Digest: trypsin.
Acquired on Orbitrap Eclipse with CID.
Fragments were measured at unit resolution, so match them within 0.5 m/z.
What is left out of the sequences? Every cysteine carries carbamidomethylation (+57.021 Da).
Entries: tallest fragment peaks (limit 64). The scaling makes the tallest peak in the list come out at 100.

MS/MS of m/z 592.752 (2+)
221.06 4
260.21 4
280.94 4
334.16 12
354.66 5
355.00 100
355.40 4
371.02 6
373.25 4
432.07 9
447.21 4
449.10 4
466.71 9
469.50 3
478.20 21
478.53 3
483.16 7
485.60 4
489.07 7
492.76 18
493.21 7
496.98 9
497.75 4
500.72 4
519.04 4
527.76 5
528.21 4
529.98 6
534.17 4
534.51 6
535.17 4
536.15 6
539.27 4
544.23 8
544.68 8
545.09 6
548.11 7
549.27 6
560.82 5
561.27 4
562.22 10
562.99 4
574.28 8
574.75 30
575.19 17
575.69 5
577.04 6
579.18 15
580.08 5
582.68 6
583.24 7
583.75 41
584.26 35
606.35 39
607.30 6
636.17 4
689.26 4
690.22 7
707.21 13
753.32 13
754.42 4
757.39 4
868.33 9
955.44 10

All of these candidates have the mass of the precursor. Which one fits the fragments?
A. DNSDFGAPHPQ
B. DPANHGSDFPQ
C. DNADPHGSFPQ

A: DNSDFGAPHPQ. The number of matched b and y ions is 11 for A, 1 for B and 4 for C.

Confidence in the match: almost certain
Annotation:
b(4)	432.07
y(4)	478.20
y(10)(2+)	535.17
b(5)-NH3	562.22
b(5)	579.18
b(5) isotope	580.08
p-H2O(2+)	583.75
y(6)	606.35
y(6) isotope	607.30
b(6)	636.17
b(7)-H2O	689.26
b(7)-NH3	690.22
b(7)	707.21
y(7)	753.32
y(7) isotope	754.42
y(8)	868.33
y(9)	955.44